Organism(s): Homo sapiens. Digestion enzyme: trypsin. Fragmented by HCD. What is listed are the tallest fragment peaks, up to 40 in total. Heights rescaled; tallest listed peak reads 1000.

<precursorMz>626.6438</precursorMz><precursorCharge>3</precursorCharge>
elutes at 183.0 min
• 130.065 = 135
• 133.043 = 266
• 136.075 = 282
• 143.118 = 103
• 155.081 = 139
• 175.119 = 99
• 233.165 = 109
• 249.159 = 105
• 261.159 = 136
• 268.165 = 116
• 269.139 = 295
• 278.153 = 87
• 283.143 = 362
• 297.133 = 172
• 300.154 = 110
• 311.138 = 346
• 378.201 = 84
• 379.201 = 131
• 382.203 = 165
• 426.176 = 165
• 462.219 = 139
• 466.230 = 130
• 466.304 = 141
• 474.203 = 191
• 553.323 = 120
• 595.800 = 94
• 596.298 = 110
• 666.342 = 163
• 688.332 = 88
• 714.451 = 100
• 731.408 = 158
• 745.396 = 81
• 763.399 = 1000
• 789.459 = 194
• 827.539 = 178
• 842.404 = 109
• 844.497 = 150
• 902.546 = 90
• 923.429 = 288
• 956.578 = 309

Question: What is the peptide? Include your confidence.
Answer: YFYITPGIC[Carbamidomethyl]PSLSTMK
Est. probability: 0.99

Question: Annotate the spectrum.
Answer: 278.153 -> y2, 379.201 -> y3, 466.230 -> y4, 666.342 -> y6, 763.399 -> y7, 382.203 -> y7^2, 923.429 -> y8, 462.219 -> y8^2, 595.800 -> y11^2, 311.138 -> b2, 474.203 -> b3, 688.332 -> b5, 842.404 -> b7, 745.396 -> y7-H2O, 283.143 -> a2, 155.081 -> PG internal, 268.165 -> PGI internal, 378.201 -> YIT internal, 133.043 -> imm(C(cam)), 136.075 -> imm(Y), 596.298 -> y11^2 iso1

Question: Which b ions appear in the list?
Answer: b2, b3, b5 and b7.

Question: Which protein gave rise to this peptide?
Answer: PAX-interacting protein 1 (PAXIP1, Q6ZW49), residues 977 to 992.

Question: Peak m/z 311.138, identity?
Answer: Peak at m/z 311.138, assigned b2: the first 2 residues (YF), charge 1+.